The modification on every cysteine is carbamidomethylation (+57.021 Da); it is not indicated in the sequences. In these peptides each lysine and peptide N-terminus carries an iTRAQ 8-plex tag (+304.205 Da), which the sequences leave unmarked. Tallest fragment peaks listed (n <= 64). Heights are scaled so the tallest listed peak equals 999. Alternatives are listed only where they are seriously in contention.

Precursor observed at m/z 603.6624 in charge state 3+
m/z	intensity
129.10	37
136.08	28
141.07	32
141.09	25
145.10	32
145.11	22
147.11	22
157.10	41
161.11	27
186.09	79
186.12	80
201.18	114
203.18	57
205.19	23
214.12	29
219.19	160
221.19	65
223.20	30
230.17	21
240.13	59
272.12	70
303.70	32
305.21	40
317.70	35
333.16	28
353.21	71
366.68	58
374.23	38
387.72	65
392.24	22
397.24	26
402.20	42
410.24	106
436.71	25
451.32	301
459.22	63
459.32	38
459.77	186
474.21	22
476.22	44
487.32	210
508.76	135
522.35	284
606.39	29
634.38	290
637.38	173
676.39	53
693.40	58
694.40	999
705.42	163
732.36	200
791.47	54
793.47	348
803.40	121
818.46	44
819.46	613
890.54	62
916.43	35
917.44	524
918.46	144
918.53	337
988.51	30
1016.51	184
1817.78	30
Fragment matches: 129.10: internal VG-CO, 157.10: internal VG, 186.09: internal AN, 186.12: internal NV-CO, 214.12: internal NV, 272.12: internal VGD, 305.21: whole tag, 333.16: internal FAN, 397.24: y5^2+, 451.32: y1, 487.32: b2-H3PO4, 522.35: y2, 634.38: b3-H3PO4, 637.38: y3, 676.39: y4-H2O, 694.40: y4, 705.42: b4-H3PO4, 732.36: b3, 793.47: y5, 803.40: b4, 819.46: b5-H3PO4, 917.44: b5, 918.46: b5 isotope, 918.53: b6-H3PO4, 988.51: a6, 1016.51: b6
Interpretation: S[+79.9663]LFANVVGDAK [99%]
Modifications: phosphorylation on S1
Chemical formula: C64[13C]14H130N19[15N]2O25P
Precursor mass error: -2.3 ppm
Intensity explained: 73%
Precursor neutral mass: 1807.965 Da
Order not shown by the fragments: S1-F3

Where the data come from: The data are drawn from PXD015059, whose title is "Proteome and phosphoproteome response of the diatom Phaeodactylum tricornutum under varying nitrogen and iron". The sample is from Phaeodactylum tricornutum. Sample conditions: material: cells; fraction: fraction 2. Which instrument? LTQ Orbitrap Velos.